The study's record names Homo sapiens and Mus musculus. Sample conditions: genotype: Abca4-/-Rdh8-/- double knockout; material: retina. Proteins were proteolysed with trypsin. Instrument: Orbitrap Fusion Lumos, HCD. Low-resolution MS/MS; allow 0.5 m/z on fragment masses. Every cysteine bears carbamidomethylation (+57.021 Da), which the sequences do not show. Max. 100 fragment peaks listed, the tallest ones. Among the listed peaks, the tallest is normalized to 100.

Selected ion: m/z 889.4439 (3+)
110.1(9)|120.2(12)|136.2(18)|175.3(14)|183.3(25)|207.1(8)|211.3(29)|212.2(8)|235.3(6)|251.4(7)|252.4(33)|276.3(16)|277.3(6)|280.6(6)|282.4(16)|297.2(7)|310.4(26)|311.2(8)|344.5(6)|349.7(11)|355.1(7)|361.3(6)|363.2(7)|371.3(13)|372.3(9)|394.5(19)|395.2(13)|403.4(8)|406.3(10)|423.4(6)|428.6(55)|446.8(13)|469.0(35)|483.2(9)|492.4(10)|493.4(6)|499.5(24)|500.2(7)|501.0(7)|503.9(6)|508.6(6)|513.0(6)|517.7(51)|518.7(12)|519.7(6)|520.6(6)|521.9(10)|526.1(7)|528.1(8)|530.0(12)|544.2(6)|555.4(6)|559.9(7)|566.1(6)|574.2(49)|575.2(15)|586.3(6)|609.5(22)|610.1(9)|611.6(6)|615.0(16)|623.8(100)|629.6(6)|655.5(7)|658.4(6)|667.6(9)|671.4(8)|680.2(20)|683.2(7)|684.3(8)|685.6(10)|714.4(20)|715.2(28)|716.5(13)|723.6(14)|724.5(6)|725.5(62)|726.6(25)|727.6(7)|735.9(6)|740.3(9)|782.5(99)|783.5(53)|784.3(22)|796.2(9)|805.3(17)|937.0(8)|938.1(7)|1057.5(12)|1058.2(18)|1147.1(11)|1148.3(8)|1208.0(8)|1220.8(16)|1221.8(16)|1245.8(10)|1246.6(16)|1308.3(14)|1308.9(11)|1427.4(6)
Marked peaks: no assignments
Possible sequences: none found
Measured neutral mass: 2665.310 Da